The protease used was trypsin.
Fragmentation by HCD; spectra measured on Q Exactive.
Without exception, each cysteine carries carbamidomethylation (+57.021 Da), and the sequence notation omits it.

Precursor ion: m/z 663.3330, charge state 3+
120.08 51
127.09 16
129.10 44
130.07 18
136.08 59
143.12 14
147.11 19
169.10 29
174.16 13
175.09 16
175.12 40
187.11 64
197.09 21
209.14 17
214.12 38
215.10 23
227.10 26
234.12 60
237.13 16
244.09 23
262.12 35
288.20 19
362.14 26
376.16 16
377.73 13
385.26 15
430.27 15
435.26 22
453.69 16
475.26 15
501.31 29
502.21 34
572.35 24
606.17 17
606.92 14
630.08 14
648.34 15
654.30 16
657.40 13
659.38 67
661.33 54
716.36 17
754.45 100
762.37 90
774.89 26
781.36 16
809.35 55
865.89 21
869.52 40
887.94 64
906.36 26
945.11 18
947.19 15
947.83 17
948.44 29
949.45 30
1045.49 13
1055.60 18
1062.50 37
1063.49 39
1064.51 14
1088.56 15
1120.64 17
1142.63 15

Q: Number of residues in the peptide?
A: Its length is 20 residues.

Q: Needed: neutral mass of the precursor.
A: Using (m/z − 1.00728) × 3, the mass is 1986.977 Da.

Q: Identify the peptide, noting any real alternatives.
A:
* VNPEGPDHSGEPLSAAAAIR (confident)

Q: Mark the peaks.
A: y1 = 175.12, y2 = 288.20, y4 = 430.27, y5 = 501.31, y6 = 572.35, y7 = 659.38, y9 = 869.52, y9^2 = 435.26, y11 = 1055.60, y12 = 1142.63, y16^2 = 774.89, y18^2 = 887.94, b2 = 214.12, y8-H2O = 754.45, y8-H2O^2 = 377.73, b2-NH3 = 197.09

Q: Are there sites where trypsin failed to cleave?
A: Zero missed sites.

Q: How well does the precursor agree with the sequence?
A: That is an error of +0.6 ppm, since the calculated m/z is 663.3326.

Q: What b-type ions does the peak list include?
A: b2.

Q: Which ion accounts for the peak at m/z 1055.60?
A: The peak at m/z 1055.60 belongs to y11, i.e. the last 11 residues (GEPLSAAAAIR), charge 1+.